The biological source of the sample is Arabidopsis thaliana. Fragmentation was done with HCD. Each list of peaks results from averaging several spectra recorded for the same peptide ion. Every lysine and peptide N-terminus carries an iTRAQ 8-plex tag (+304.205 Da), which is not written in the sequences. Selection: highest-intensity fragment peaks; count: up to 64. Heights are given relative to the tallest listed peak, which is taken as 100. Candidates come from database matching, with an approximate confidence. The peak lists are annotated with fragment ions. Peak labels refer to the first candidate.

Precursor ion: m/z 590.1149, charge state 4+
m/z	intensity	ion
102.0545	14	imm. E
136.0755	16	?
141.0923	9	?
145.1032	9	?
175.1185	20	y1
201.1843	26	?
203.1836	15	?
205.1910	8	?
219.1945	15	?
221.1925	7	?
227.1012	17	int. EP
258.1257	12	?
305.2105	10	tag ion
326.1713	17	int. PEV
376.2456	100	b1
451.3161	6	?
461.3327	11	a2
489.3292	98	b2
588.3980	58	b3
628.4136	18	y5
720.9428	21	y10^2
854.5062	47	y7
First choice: AIVISEPGKPEVLQLR
P(correct): 90%
Competing matches: none close
Modifications: only the fixed ones
Elemental formula: C93[13C]14H185N27[15N]2O29
Calculated mass: 2356.4303 Da
Intensity explained: 78%
Bonds covered: 7 of 15
Residues whose order the peaks leave open: I4-E6, P7-K9, P10-E11, V12-L15